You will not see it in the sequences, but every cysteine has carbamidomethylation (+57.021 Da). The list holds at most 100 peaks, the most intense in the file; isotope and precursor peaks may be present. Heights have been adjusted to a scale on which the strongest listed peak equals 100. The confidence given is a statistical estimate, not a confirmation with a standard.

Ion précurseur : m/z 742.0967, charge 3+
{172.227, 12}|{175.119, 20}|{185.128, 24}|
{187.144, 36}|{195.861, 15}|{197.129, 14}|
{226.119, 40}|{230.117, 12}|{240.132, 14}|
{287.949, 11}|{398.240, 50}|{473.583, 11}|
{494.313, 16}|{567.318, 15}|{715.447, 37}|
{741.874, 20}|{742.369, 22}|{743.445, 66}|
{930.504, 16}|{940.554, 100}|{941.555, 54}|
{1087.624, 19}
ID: TLPQLLDGVSLFPQTLINVR
Conf.: 60%
Neutral mass: 2223.268 Da
Fragment ions: 175.12 y1, 187.14 a2, 197.13 b2-H2O, 226.12 internal PQ, 715.45 y6, 940.55 y8, 941.56 y8 13C, 1087.62 y9

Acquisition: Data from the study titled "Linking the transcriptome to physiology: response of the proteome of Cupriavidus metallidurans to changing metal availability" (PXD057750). The sample under study is from Cupriavidus metallidurans CH34. Sample conditions: medium: Tris-buffered mineral salt medium with sodium gluconate. Cleaved with trypsin. The fragmentation method was HCD, and the measurements were made on Orbitrap Exploris 480.